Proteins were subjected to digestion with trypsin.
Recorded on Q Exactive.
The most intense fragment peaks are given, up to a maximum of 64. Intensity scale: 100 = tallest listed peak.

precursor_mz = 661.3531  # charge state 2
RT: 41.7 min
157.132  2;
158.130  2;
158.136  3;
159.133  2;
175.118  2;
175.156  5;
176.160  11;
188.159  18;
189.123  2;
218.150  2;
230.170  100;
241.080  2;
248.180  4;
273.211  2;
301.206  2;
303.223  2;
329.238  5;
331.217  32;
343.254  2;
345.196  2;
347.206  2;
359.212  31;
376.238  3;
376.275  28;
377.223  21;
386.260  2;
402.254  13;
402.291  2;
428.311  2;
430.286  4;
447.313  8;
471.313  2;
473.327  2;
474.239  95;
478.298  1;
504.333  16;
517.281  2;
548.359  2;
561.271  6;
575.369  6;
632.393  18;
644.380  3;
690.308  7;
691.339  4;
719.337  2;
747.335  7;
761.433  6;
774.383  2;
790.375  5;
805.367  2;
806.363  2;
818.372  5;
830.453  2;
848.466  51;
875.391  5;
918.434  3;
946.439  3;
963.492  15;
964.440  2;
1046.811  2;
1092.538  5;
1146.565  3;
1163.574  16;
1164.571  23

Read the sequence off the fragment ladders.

The precursor ion at m/z 661.3531 carries charge 2+, so its neutral mass is 1320.692 Da.

y series from the C-terminal end, starting value H2O + H+ (19.018):
y1 376.275: +357.257 = K(+229.16)
y2 447.313: +71.038 = A
y3 504.333: +57.020 = G
y4 575.369: +71.036 = A
y5 632.393: +57.024 = G
y6 761.433: +129.040 = E
y7 848.466: +87.033 = S
y8 963.492: +115.026 = a mass that would fit D
From the final y ion to the whole peptide (MH+): 358.21 = E with the terminal +229.16

b-ion ladder, read starting at the N-terminus, from a single proton (1.007):
b1 359.212: +358.205 = E with the terminal +229.16
b2 474.239: +115.027 = a mass that would fit D
b3 561.271: +87.032 = S
b4 690.308: +129.037 = E
b5 747.335: +57.027 = G
b6 818.372: +71.037 = A
b7 875.391: +57.019 = G
b8 946.439: +71.048 = A
Between the last b ion and the whole peptide (MH+ - H2O): 357.25 = K(+229.16)

Putting the steps together: (tmt)-E{115.027}SEGAGAK(tmt). This is not a full sequence.

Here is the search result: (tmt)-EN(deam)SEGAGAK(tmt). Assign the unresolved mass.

N(deam) weighs 115.027, for the gap of 115.027.
The whole peptide comes to 1320.693 Da, against 1320.692 measured.

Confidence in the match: 99%
Peak annotations:
- 376.275: y1
- 447.313: y2
- 504.333: y3
- 575.369: y4
- 632.393: y5
- 761.433: y6
- 848.466: y7
- 963.492: y8
- 359.212: b1
- 474.239: b2
- 561.271: b3
- 690.308: b4
- 747.335: b5
- 818.372: b6
- 875.391: b7
- 946.439: b8
- 430.286: y2-NH3
- 830.453: y7-H2O
- 331.217: a1
- 719.337: a5
- 790.375: a6
- 918.434: a8
- 230.170: cleaved tag